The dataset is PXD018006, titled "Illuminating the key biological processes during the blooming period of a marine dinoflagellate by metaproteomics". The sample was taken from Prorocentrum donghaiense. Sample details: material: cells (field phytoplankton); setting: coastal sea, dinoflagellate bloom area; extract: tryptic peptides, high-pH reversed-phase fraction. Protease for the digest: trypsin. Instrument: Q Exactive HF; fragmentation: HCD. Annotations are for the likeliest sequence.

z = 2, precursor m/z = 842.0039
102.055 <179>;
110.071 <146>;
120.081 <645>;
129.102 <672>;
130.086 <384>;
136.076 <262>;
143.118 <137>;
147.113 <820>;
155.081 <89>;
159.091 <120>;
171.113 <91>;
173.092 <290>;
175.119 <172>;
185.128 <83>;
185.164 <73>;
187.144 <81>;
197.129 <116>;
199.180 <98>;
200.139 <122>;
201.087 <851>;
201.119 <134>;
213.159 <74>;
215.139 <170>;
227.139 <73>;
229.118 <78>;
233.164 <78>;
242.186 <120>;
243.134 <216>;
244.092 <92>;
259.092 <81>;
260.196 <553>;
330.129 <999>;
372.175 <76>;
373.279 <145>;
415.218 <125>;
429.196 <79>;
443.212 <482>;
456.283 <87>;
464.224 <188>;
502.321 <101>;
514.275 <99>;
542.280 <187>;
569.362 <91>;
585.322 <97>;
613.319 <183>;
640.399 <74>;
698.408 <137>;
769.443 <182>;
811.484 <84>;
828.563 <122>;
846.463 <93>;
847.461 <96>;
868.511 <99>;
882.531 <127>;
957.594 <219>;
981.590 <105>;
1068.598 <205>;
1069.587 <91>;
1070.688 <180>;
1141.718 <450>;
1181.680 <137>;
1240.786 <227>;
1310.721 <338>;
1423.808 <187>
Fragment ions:
  147.113 y1+
  260.196 y2+
  373.279 y3+
  502.321 y4+
  1070.688 y9+
  1141.718 y10+
  1240.786 y11+
  201.087 b2+
  330.129 b3+
  443.212 b4+
  542.280 b5+
  613.319 b6+
  1068.598 b10+
  1181.680 b11+
  1310.721 b12+
  1423.808 b13+
  129.102 y1-H2O+
  130.086 y1-NH3+
  242.186 y2-H2O+
  173.092 a2+
  415.218 a4+
  585.322 a6+
  143.118 int(VA-CO)
  171.113 int(VA)
  185.128 int(AI)
  185.164 int(LV-CO)
  213.159 int(LV)
  215.139 int(EL-CO)
  243.134 int(EL)
  259.092 int(EE)
  372.175 int(EEL)
  456.283 int(AVE(+14.02)K(+14.02))
  102.055 immonium E
Best hit: AEELVAVE(+14.02)K(+14.02)AIEIIK
Confidence: unlikely, 35%
Alternatives: other - likely, 65%